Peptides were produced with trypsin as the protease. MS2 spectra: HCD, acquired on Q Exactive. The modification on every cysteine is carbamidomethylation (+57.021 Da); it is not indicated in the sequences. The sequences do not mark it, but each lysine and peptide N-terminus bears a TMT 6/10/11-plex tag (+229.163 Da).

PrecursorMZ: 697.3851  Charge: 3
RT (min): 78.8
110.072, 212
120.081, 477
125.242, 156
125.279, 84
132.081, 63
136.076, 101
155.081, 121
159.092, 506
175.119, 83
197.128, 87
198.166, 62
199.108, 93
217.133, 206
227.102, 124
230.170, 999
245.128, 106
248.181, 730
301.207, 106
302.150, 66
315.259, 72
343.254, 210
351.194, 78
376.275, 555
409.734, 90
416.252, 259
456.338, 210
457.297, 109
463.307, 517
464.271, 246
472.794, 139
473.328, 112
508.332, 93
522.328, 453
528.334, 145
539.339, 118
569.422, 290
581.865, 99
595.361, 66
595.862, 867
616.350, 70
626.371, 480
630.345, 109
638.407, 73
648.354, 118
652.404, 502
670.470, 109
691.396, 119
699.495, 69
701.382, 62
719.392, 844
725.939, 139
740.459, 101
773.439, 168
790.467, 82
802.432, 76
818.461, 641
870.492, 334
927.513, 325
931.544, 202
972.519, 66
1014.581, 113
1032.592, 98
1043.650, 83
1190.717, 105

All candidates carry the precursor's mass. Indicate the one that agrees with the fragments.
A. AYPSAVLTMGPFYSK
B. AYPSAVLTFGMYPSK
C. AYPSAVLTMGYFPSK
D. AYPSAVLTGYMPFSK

A, peptide AYPSAVLTMGPFYSK. Matches (b and y ions) = 13 for A, 9 for B, 11 for C and 9 for D.

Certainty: 0.99
Peak identities: Imm-F 120.081, Imm-Y 136.076, intact tag 230.170, b1 301.207, internal GPF 302.150, y1 376.275, y2 463.307, b2 464.271, y3 626.371, b4-H2O 630.345, b4 648.354, a5 691.396, b5-H2O 701.382, b5 719.392, y4 773.439, a6 790.467, b6 818.461, y5 870.492, y6 927.513, b7 931.544, b8-H2O 1014.581, b8 1032.592